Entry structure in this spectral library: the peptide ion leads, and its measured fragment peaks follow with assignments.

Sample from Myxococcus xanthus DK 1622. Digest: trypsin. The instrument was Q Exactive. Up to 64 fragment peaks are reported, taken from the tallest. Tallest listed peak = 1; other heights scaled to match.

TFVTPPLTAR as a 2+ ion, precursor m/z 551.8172
84.045 ... 0.119;
84.081 ... 0.150;
86.097 ... 1.000 (imm(L/I));
87.056 ... 0.040;
88.040 ... 0.038;
101.071 ... 0.099;
102.055 ... 0.102;
110.072 ... 0.319;
120.081 ... 0.247 (imm(F));
129.102 ... 0.118;
130.065 ... 0.104;
130.086 ... 0.092;
132.081 ... 0.084;
136.076 ... 0.197;
147.113 ... 0.099;
155.081 ... 0.060;
158.093 ... 0.047 (y1-NH3);
159.077 ... 0.067;
159.091 ... 0.625;
170.060 ... 0.237;
171.112 ... 0.053;
173.128 ... 0.134 (internal VT-CO);
175.119 ... 0.302 (y1);
187.071 ... 0.092;
187.087 ... 0.071;
201.123 ... 0.172 (internal VT);
214.097 ... 0.148;
216.098 ... 0.046;
221.128 ... 0.974 (a2);
226.082 ... 0.079;
244.092 ... 0.134;
249.123 ... 0.635 (b2);
271.176 ... 0.057;
279.173 ... 0.056 (y5++);
284.102 ... 0.218;
288.203 ... 0.058;
297.156 ... 0.054;
301.130 ... 0.077;
310.118 ... 0.041;
325.150 ... 0.039;
327.700 ... 0.237 (y6++);
348.192 ... 0.107 (b3);
387.272 ... 0.076;
414.271 ... 0.110;
446.273 ... 0.052;
453.141 ... 0.038;
470.164 ... 0.057;
516.314 ... 0.181;
541.345 ... 0.038;
545.341 ... 0.103;
557.341 ... 0.111 (y5);
615.380 ... 0.212;
637.368 ... 0.050 (y6-NH3);
654.392 ... 0.574 (y6);
660.368 ... 0.140;
711.414 ... 0.066;
730.406 ... 0.149;
755.440 ... 0.326 (y7);
759.437 ... 0.122;
801.445 ... 0.262;
854.509 ... 0.325 (y8);
858.499 ... 0.038;
898.467 ... 0.046;
915.492 ... 0.181
Match confidence: 0.99

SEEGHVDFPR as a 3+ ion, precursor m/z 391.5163
84.045 ... 0.066 (imm(E-H2O));
84.081 ... 0.035;
86.097 ... 0.102;
87.056 ... 0.029;
102.055 ... 0.075 (imm(E));
110.072 ... 0.251 (imm(H));
112.087 ... 0.022 (imm(R-NH3));
113.133 ... 0.018;
115.087 ... 0.020;
120.081 ... 0.105 (imm(F));
126.055 ... 0.115;
129.102 ... 0.057;
130.086 ... 0.032;
136.076 ... 0.272;
138.066 ... 0.018;
143.118 ... 0.018;
144.066 ... 0.033;
147.113 ... 0.065;
149.023 ... 1.000;
154.050 ... 0.106;
158.092 ... 0.017 (y1-NH3);
167.034 ... 0.202;
167.093 ... 0.037;
171.076 ... 0.104;
171.149 ... 0.018;
173.128 ... 0.022;
175.119 ... 0.112 (y1);
178.062 ... 0.017;
189.087 ... 0.276 (a2);
193.097 ... 0.414;
195.088 ... 0.067;
209.140 ... 0.030;
217.082 ... 0.088 (b2);
219.150 ... 0.025;
221.092 ... 0.069;
221.128 ... 0.021;
231.097 ... 0.018;
237.134 ... 0.026;
255.145 ... 0.043 (y2-NH3);
260.197 ... 0.043;
272.172 ... 0.102 (y2);
278.124 ... 0.034;
284.161 ... 0.055;
302.170 ... 0.019;
306.120 ... 0.089 (internal EGH-H2O);
324.131 ... 0.077 (internal EGH);
361.245 ... 0.040;
377.193 ... 0.028;
385.701 ... 0.122 (y6++);
396.694 ... 0.028;
407.168 ... 0.042;
414.211 ... 0.059 (y7++);
419.240 ... 0.237 (y3);
435.163 ... 0.028;
462.292 ... 0.081;
469.729 ... 0.096 (y8-H2O++);
478.734 ... 0.050 (y8++);
520.214 ... 0.029;
534.265 ... 0.224 (y4);
543.352 ... 0.019;
561.360 ... 0.160;
633.335 ... 0.187 (y5);
649.258 ... 0.019;
827.415 ... 0.018 (y7)
Match confidence: 0.99

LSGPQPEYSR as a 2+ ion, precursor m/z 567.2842
84.045 ... 0.266 (imm(E-H2O));
84.082 ... 0.282;
86.097 ... 0.962 (imm(L/I));
101.071 ... 0.638 (imm(Q));
102.055 ... 0.133 (imm(E));
110.072 ... 0.168;
112.087 ... 0.044 (imm(R-NH3));
115.087 ... 0.178;
116.071 ... 0.113;
127.087 ... 0.139;
129.066 ... 0.098;
129.102 ... 0.262;
130.086 ... 0.047;
131.082 ... 0.034;
136.076 ... 0.069 (imm(Y));
147.113 ... 0.120;
155.082 ... 0.159;
157.134 ... 0.213;
158.092 ... 0.038 (y1-NH3);
159.076 ... 0.042;
169.097 ... 0.085;
169.134 ... 0.132;
172.108 ... 0.092;
173.129 ... 0.106 (a2);
175.119 ... 0.262 (y1);
183.113 ... 0.039 (b2-H2O);
185.129 ... 0.175;
198.124 ... 0.041;
199.108 ... 0.094;
201.124 ... 0.094 (b2);
212.103 ... 0.076;
217.118 ... 0.034;
226.082 ... 0.036;
226.119 ... 0.290;
227.103 ... 0.079;
240.098 ... 0.162;
240.135 ... 0.074 (b3-H2O);
241.082 ... 0.079;
283.140 ... 0.117 (internal GPQ);
368.157 ... 0.243;
418.243 ... 0.037;
422.170 ... 0.080;
425.215 ... 0.084 (y3);
430.199 ... 0.045 (y7-NH3++);
438.717 ... 0.093 (y7++);
489.279 ... 0.086;
494.734 ... 0.035;
539.366 ... 0.111;
559.285 ... 0.046;
632.307 ... 0.122;
645.365 ... 0.087;
651.309 ... 1.000 (y5);
692.392 ... 0.135;
732.401 ... 0.150;
762.349 ... 0.125 (y6-NH3);
779.368 ... 0.109 (y6);
862.397 ... 0.044;
876.418 ... 0.043 (y7);
917.492 ... 0.034;
933.436 ... 0.159 (y8);
948.475 ... 0.214;
966.458 ... 0.088;
1019.508 ... 0.097;
1020.480 ... 0.142 (y9)
Match confidence: 0.99